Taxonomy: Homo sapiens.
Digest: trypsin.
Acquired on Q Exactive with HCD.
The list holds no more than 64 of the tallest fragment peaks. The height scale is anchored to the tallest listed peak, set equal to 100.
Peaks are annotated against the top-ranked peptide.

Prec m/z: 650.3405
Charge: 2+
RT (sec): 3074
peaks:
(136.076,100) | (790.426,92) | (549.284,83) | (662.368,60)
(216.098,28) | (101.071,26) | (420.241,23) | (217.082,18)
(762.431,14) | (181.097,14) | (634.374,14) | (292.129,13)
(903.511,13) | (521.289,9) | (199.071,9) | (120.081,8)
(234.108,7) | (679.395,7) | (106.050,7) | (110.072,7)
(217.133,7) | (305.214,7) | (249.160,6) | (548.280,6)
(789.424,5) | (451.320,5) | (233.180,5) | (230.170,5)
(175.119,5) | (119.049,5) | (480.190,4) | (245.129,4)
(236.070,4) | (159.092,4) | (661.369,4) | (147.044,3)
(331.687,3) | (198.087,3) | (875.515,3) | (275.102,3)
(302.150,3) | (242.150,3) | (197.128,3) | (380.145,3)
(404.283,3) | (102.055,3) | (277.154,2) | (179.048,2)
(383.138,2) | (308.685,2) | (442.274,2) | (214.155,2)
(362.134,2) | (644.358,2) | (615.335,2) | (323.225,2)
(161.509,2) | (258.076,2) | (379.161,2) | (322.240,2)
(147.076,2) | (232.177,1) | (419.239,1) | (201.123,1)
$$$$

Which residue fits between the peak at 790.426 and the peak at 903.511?
Here the gap is 113.085, a match for leucine or isoleucine (L/I) with its residue mass of 113.084.

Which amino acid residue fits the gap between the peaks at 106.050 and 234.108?
Between the peaks lies a gap of 128.058, matching glutamine (Q), for which the residue mass is 128.059.

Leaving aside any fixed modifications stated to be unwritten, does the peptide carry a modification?
Yes, it bears a TMTpro tag on the N-terminus.

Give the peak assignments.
{"imm(Q)": 101.07, "imm(E)": 102.06, "y1": 106.05, "imm(Y)": 136.08, "internal IQ-28": 214.16, "y2-18": 216.10, "y2-17": 217.08, "y2": 234.11, "internal IQ": 242.15, "internal IY-28": 249.16, "internal IY": 277.15, "internal YQ": 292.13, "intact tag": 305.21, "y3-18": 379.16, "y3-17": 380.15, "b1": 420.24, "a2": 521.29, "b2": 549.28, "a3": 634.37, "b3-18": 644.36, "b3": 662.37, "a4": 762.43, "b4": 790.43, "a5": 875.52, "b5": 903.51}

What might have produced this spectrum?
{"[+304.2071]-DEIQIYQS": 0.99}